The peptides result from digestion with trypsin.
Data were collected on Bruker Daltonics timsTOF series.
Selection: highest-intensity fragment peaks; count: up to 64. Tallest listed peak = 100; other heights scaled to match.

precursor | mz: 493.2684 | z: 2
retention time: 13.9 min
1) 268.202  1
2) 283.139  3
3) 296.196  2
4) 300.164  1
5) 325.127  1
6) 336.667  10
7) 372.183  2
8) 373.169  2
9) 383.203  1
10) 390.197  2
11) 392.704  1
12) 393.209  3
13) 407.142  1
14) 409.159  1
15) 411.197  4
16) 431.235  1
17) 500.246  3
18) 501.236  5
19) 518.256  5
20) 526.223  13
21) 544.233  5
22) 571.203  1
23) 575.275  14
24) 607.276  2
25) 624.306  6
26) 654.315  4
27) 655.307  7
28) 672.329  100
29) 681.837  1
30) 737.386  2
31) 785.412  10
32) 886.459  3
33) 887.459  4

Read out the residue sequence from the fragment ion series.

Taking the precursor at m/z 493.2684 with its charge of 2+, we get a neutral mass of 984.522 Da.

y fragments, read from the C-terminus, starting with one water and one proton (19.018):
y(n) 390.197: +371.179 = an open gap
y(n) 518.256: +128.059 = Q
y(n) 575.275: +57.019 = G
y(n) 672.329: +97.054 = P
y(n) 785.412: +113.083 = L/I
y(n) 886.459: +101.047 = T
The last y ion falls 99.07 short of MH+, which corresponds to V

That gives VTLPGQ[gap 371.179]; these steps do not settle the rest. L = Leu or Ile.

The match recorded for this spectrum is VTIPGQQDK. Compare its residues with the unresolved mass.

371.179: QDK, 371.180 by calculation
The peptide's calculated mass is 984.524 Da.

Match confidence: 0.99
Ion assignments:
internal PGQ: 283.14
b3-18: 296.20
y6^2+: 336.67
y3-18: 372.18
y3-17: 373.17
y3: 390.20
y7^2+: 393.21
internal PGQQ: 411.20
y4-18: 500.25
y4: 518.26
internal PGQQD: 526.22
y5: 575.28
y6-18: 654.32
y6-17: 655.31
y6: 672.33
y7: 785.41
y8: 886.46